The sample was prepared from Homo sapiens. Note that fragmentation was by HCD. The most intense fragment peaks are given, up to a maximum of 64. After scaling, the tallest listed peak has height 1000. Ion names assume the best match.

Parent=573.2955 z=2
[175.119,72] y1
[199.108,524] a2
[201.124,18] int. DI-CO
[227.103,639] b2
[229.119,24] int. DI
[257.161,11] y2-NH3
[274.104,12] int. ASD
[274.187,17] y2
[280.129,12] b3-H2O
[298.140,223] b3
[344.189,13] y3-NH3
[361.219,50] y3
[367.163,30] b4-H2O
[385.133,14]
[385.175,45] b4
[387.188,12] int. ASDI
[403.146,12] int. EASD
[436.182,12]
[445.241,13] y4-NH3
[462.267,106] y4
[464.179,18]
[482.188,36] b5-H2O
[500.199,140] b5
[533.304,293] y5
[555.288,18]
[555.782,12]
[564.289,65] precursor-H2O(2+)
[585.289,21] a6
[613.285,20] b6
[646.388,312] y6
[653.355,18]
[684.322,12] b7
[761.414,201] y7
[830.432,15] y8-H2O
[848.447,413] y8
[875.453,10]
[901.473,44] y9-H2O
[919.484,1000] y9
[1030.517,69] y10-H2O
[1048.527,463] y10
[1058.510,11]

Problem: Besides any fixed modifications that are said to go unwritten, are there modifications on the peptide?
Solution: No, there is none to report.

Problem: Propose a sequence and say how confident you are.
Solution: PEASDIATSVR
P(correct): 99%

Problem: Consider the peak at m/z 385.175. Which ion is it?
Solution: The signal at m/z 385.175 corresponds to b4, namely the first 4 residues (PEAS), charge 1+.

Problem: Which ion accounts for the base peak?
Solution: The peak at m/z 919.484 comes from y9, that is, the last 9 residues (ASDIATSVR), charge 1+.

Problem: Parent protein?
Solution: RUN and FYVE domain-containing protein 1 (RUFY1, Q96T51), residues 185 to 195.